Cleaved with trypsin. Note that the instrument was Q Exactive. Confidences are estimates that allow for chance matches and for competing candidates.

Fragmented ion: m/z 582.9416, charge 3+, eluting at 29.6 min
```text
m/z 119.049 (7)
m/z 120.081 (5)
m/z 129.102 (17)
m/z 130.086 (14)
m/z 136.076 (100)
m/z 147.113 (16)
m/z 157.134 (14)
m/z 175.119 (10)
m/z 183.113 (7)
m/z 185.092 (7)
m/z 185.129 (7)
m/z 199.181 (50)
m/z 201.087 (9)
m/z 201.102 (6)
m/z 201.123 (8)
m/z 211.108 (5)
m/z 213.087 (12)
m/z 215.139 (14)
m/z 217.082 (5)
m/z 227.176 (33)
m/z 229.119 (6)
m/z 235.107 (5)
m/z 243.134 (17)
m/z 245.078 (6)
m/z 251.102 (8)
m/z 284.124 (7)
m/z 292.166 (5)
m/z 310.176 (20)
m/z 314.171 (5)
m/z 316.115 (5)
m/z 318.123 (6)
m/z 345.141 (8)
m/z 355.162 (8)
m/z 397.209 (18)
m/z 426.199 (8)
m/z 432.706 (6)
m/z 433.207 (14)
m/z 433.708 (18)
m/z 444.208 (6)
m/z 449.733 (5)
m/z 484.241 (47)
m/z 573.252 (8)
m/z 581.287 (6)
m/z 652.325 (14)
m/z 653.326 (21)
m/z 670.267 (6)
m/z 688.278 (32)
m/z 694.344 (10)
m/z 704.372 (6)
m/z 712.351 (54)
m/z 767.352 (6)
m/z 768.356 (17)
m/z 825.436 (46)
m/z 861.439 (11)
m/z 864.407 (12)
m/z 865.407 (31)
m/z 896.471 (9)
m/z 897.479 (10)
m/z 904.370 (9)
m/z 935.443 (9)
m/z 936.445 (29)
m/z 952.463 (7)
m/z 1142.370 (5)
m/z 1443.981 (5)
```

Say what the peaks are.
147.113 y1 +K; 310.176 y2 +Y; 397.209 y3 +S; 484.241 y4 +S; 712.351 y6 +EV; 825.436 y7 +L; 896.471 y8 +A; 444.208 b5; 573.252 b6 +E; 688.278 b7 +D; 130.086 y1-NH3; 292.166 y2-H2O; 694.344 y6-H2O; 355.162 b4-H2O; 426.199 b5-H2O; 670.267 b7-H2O; 904.370 b9-H2O; 129.102 a2; 157.134 int. AL-CO; 185.129 int. AL; 201.087 int. EA; 201.123 int. EV-CO; 211.108 int. EV-H2O; 215.139 int. LE-CO; 217.082 int. SE; 229.119 int. EV; 235.107 int. YA; 243.134 int. LE; 245.078 int. ED; 251.102 int. SY; 314.171 int. ALE; 316.115 int. AED; 345.141 int. GSEA; 136.076 imm. Y; 897.479 y8+i

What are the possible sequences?
VGSEAEDYALEVSSYK
Conf.: 0.99
Other candidates: none

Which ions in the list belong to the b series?
b5, b6 and b7.

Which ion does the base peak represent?
m/z: 136.076 | Ion: imm. Y | Description: the immonium ion of tyrosine

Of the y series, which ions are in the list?
y1, y2, y3, y4, y6, y7 and y8.

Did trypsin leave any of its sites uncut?
None.